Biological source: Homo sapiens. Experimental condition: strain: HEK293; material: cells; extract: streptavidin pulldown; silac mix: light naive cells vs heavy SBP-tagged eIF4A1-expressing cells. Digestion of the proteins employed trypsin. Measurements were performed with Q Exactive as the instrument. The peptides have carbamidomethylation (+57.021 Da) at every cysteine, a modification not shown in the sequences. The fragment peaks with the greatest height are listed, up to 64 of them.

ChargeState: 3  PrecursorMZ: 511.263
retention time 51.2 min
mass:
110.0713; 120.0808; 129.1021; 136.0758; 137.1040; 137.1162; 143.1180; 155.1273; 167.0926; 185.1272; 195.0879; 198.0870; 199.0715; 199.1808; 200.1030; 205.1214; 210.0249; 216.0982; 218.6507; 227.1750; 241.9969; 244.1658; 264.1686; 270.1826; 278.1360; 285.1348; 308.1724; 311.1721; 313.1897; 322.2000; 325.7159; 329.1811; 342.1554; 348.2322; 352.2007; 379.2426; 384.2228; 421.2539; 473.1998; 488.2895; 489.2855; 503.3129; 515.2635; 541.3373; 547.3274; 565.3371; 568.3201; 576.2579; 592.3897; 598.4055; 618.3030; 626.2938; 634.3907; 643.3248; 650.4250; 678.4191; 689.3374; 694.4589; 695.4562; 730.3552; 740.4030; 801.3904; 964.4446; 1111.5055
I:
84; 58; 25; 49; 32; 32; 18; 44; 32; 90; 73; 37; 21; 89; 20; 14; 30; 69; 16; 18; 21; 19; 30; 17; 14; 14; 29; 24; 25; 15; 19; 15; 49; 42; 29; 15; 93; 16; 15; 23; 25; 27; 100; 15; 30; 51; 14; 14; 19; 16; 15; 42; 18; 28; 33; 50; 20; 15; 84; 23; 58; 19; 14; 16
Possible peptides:
- IIGHFYASQMAQR[Label:13C(6)15N(4)] | firm
Molecular formula: C62[13C]6H104N16[15N]4O18S
Share of listed intensity explained: 40%
Taxon: Homo sapiens
Interpreted peaks: y1 +R[Label:13C(6)15N(4)] at 185.1272; y2 +Q at 313.1897; y3 +A at 384.2228; y4 +M at 515.2635; y5 +Q at 643.3248; y6 +S at 730.3552; y7 +A at 801.3904; y8 +Y at 964.4446; y9 +F at 1111.5055; b2 +II at 227.1750; b4 +GH at 421.2539; b5 +F at 568.3201; y5-17 at 626.2938; a2 at 199.1808; internal IGH at 308.1724; internal GHF at 342.1554; Imm-H at 110.0713; Imm-F at 120.0808; Imm-Y at 136.0758